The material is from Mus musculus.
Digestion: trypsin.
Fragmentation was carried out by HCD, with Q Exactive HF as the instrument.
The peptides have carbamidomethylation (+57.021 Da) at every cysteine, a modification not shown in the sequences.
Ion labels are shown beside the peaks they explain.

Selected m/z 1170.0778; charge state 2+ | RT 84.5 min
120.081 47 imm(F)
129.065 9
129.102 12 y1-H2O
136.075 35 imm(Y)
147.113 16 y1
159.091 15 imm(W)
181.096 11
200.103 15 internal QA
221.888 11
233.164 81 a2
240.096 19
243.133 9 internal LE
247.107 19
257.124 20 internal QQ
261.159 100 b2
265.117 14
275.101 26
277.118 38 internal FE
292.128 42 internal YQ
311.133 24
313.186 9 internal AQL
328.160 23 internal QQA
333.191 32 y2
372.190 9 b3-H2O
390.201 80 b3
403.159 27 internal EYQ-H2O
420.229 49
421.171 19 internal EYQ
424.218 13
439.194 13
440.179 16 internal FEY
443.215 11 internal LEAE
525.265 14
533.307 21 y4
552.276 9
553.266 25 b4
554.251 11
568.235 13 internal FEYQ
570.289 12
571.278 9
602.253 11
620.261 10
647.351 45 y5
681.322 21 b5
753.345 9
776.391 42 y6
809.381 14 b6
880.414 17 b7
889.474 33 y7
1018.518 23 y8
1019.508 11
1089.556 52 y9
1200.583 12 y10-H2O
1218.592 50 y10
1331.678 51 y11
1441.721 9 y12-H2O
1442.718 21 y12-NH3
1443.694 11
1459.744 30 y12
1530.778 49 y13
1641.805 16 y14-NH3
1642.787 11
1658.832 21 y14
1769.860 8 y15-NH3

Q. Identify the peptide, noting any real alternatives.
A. LFEYQQAQLEAEIENLSWK
Estimated confidence: 0.99

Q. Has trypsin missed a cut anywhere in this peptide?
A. No missed sites.

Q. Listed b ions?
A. b2, b3, b4, b5, b6 and b7.